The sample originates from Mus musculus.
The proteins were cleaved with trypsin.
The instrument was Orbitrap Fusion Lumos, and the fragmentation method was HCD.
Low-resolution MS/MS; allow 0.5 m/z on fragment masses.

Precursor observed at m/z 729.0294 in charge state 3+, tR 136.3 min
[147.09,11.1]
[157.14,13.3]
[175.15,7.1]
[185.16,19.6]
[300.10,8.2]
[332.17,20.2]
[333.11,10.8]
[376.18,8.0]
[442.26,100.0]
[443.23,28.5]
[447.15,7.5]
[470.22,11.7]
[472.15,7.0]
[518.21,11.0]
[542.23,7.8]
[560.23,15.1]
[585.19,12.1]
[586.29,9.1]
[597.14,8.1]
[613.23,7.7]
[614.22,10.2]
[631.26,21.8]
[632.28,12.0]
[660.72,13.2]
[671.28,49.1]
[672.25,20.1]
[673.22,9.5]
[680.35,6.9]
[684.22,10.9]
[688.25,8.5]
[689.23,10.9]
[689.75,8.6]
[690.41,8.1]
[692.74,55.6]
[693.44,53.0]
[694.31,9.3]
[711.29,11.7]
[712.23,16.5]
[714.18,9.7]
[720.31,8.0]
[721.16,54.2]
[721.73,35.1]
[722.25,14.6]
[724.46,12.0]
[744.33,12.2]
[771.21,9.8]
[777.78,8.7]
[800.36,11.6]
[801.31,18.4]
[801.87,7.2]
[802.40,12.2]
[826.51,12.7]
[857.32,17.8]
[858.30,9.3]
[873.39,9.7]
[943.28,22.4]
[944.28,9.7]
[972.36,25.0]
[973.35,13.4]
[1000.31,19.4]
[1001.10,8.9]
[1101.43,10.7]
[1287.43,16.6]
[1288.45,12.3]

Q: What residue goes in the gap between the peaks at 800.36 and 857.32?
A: Measured gap 56.96 versus residue mass 57.02: a match to glycine (G).

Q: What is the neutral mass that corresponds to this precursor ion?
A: 2184.066 Da, the result of (m/z minus 1.00728) times 3.

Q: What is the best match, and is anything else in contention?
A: ALFLDALGPPAM(ox)DGEGGDPGIR
Confidence: good, 90%
Other contenders: none

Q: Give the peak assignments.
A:
175.15 y1
185.16 b2
332.17 b3
442.26 y4
443.23 y4 13C
542.23 b5-H2O
560.23 b5 or y11 2+
613.23 b6-H2O
614.22 y6
631.26 b6
632.28 b6 13C
671.28 y7
672.25 y7 13C
692.74 y14 2+
693.44 b14 2+
712.23 y15-H2O 2+
721.16 y15 2+
744.33 b7
800.36 y8
801.31 b8
857.32 y9
858.30 y9 13C
972.36 y10
973.35 y10 13C
1101.43 y11-H2O
1287.43 y13
1288.45 y13 13C

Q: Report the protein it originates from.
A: Inhibin alpha chain (Inha, Q04997), residues 37 to 58.

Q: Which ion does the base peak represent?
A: The ion at m/z 442.26 is y4, corresponding to the last 4 residues (PGIR), charge 1+.

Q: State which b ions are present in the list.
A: b2, b3, b6, b7, b8 and b14.